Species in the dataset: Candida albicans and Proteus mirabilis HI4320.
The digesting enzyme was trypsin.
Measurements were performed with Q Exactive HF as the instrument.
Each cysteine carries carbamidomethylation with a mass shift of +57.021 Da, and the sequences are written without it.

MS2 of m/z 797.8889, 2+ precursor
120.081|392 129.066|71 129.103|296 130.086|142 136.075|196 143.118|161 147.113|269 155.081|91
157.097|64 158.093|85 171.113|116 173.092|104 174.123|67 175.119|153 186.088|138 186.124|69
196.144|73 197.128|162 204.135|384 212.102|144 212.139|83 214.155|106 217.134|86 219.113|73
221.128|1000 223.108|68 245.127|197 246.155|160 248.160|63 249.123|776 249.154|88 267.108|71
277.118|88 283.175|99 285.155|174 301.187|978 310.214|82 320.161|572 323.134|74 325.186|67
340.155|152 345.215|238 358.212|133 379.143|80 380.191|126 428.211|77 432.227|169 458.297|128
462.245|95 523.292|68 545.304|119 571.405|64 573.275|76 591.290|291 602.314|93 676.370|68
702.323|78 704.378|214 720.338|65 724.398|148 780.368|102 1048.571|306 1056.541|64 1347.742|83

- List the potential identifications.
  VGQATTNCFALMPGK
Match confidence: 0.99

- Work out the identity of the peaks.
  * 147.113 = y1
* 204.135 = y2
* 301.187 = y3
* 432.227 = y4
* 545.304 = y5
* 157.097 = b2
* 285.155 = b3
* 130.086 = y1-NH3
* 186.124 = y2-H2O
* 283.175 = y3-H2O
* 129.103 = a2
* 379.143 = internal CFA
* 120.081 = immonium F
Probable co-eluting peptide: TFAVEPNIHELPTK/2 at m/z 798.42, with y2 248.160, b2 249.123, b3 320.161, y3 345.215, y4 458.297, y6 724.398, y9 1048.571